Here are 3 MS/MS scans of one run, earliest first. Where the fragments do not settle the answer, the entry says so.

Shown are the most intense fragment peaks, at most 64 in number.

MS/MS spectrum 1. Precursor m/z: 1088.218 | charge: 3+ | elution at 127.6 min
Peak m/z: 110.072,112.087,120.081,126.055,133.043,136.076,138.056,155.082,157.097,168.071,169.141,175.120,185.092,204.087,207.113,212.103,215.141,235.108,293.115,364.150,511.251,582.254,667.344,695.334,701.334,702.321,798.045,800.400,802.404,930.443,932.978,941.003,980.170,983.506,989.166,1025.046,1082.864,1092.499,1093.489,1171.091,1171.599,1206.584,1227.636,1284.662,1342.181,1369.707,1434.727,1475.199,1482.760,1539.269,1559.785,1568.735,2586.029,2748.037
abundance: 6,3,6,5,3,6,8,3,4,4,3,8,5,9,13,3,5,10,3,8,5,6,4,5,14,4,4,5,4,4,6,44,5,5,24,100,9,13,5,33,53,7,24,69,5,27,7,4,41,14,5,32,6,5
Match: SPNPEGINIYEPAPPTGPTQRPLETLGNFR
Conf.: 90%
Modified residues: none
Neutral mass: 3261.632 Da
Identified fragments: immonium R-NH3 at 112.087 | immonium F at 120.081 | immonium Y at 136.076 | int(GP) at 155.082 | a2 at 157.097 | y1 at 175.120 | b2 at 185.092 | int(PN) at 212.103 | int(TL) at 215.141 | int(YE) at 293.115 | int(PEGIN) at 511.251 | b6 at 582.254 | a7 at 667.344 | b7 at 695.334 | y17^2+ at 941.003 | y19^2+ at 1025.046 | y21^2+ at 1171.091 | y21^2+ 13C at 1171.599 | y22^2+ at 1227.636 | y23^2+ at 1284.662 | y25^2+ at 1369.707 | y27^2+ at 1482.760

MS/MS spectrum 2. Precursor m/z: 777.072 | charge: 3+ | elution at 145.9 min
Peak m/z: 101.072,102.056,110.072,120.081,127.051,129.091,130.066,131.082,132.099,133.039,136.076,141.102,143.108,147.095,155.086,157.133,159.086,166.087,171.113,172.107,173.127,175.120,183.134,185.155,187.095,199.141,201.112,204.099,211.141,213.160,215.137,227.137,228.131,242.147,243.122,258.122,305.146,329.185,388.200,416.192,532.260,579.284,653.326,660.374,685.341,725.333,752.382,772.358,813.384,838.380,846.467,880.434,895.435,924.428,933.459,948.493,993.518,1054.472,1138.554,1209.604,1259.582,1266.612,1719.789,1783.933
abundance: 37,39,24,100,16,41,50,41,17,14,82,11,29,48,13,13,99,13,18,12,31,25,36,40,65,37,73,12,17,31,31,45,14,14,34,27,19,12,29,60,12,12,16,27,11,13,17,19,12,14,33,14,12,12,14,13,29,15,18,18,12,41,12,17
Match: no peptide assigned
Neutral mass: 2328.194 Da

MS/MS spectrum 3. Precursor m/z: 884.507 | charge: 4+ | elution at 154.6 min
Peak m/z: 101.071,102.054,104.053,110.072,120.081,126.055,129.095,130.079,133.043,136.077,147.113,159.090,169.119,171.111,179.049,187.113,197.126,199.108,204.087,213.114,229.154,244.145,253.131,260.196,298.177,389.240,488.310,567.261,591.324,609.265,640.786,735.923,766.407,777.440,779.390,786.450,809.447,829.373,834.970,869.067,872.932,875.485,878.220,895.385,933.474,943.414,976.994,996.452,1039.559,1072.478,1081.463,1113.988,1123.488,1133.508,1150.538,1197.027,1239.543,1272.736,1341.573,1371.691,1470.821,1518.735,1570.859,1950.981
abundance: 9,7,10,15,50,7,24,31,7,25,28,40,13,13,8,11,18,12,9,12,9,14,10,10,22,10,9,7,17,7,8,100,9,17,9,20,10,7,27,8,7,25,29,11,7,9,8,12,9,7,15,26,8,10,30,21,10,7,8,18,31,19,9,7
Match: none found
Neutral mass: 3533.999 Da

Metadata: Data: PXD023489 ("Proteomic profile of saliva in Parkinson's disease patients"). Material from Homo sapiens was analysed. Experimental condition: material: saliva. The peptides come from proteins digested with trypsin. MS instrument: Q Exactive.